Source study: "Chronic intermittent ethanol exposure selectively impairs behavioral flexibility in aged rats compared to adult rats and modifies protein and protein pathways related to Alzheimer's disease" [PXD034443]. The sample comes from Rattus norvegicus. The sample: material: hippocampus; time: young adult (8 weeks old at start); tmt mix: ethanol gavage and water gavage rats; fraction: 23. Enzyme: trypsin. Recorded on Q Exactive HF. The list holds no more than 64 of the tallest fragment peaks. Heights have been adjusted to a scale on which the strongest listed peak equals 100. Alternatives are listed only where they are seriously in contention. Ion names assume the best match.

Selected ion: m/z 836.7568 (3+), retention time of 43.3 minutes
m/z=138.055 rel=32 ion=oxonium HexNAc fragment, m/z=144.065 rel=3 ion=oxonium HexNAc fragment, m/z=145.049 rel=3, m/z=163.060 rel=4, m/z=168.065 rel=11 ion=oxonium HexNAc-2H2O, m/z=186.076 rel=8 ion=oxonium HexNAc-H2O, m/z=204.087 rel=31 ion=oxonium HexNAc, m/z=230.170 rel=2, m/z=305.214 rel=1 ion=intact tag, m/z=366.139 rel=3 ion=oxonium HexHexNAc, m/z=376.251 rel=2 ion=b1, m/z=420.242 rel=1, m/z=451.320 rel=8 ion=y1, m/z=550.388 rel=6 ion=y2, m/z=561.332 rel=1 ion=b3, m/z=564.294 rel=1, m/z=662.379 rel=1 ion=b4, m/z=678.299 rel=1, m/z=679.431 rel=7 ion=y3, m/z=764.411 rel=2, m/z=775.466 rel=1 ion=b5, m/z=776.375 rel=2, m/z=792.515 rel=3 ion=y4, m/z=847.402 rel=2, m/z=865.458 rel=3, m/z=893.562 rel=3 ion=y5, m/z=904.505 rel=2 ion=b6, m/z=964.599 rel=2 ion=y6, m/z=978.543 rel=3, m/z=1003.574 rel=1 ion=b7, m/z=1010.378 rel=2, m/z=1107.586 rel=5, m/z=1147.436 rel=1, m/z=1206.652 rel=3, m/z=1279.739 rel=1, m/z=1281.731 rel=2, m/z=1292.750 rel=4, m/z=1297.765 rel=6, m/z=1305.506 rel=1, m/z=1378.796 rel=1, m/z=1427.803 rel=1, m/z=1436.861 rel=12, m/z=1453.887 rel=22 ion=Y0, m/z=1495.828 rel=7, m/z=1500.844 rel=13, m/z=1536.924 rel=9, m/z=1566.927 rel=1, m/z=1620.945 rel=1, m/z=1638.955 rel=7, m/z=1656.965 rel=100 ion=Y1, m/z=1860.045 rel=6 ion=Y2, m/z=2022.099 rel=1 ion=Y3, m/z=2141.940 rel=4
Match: (tmtpro)-AN(HexNAc2Hex4)ATIEVK(tmtpro) (0.90)
Modified residues: a TMTpro tag on the N-terminus, an N-glycan of composition HexNAc2Hex4 on N2 and a TMTpro tag on K8
Elemental formula: C92[13C]14H180N14[15N]4O49
Calculated monoisotopic mass: 2507.2498 Da
Bonds covered: 7 of 7
Source protein: Neuroplastin (Nptn, P97546)
Residues: 227-234
Taxon: Rattus norvegicus
Precursor neutral mass: 2507.249 Da